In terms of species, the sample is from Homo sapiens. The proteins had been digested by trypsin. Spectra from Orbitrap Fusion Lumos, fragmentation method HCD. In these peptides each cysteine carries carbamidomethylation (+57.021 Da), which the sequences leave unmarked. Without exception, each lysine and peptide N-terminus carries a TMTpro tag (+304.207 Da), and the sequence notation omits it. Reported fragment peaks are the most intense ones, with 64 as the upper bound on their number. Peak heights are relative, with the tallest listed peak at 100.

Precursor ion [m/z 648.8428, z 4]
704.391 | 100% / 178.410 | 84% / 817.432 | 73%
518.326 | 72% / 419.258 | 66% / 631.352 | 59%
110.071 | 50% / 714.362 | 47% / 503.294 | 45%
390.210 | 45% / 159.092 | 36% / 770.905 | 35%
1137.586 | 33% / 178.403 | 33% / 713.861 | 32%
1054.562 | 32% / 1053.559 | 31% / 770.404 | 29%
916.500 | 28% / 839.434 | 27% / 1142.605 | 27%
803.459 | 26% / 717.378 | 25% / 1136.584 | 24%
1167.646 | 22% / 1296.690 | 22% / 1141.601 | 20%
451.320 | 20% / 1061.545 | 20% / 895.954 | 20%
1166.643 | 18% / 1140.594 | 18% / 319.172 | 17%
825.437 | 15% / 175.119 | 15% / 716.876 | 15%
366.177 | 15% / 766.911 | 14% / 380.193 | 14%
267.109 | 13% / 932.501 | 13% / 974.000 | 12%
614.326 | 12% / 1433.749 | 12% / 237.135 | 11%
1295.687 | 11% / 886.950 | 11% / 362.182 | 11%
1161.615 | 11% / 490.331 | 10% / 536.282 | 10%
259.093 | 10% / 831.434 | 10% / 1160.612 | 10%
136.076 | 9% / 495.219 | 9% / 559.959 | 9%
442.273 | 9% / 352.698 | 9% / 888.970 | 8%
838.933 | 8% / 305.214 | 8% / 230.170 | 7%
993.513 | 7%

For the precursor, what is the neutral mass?
A neutral mass of 2591.342 Da follows from (m/z − 1.00728) × 4.

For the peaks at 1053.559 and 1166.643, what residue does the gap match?
A gap of 113.084 fits leucine or isoleucine (L/I), residue mass 113.084.

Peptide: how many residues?
Residues: 20.

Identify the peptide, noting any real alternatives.
NVEGVEEVHELHVWQLAGSR [very strong, 99%]

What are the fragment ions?
110.071 → immonium H
159.092 → immonium W
175.119 → y_1
237.135 → int(VH)
259.093 → int(EE)
267.109 → int(HE)
305.214 → tag ion
319.172 → y_3
362.182 → int(HEL-18)
366.177 → int(EVH)
380.193 → int(HEL)
390.210 → y_4
419.258 → b_1
490.331 → a_2
495.219 → int(EEVH)
503.294 → y_5
518.326 → b_2
614.326 → y_6-17
631.352 → y_6
704.391 → b_4
713.861 → b_10^2
714.362 → b_10^2 iso1
716.876 → y_12^2
717.378 → y_12^2 iso1
770.404 → b_11^2
770.905 → b_11^2 iso1
803.459 → b_5
817.432 → y_7
838.933 → b_12^2
916.500 → y_8
932.501 → b_6
1053.559 → y_9
1054.562 → y_9 iso1
1061.545 → b_7
1137.586 → b_17^2
1142.605 → b_8-18
1160.612 → b_8
1161.615 → b_8 iso1
1166.643 → y_10
1167.646 → y_10 iso1
1295.687 → y_11

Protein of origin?
Proton-coupled zinc antiporter SLC30A1 (SLC30A1, Q9Y6M5), residues 362 to 381.

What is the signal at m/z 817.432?
The signal at m/z 817.432 is annotated y_7: the last 7 residues (WQLAGSR), charge 1+.

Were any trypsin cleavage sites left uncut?
There are none.

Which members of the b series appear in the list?
b1, b2, b4, b5, b6, b7, b8, b10, b11, b12 and b17.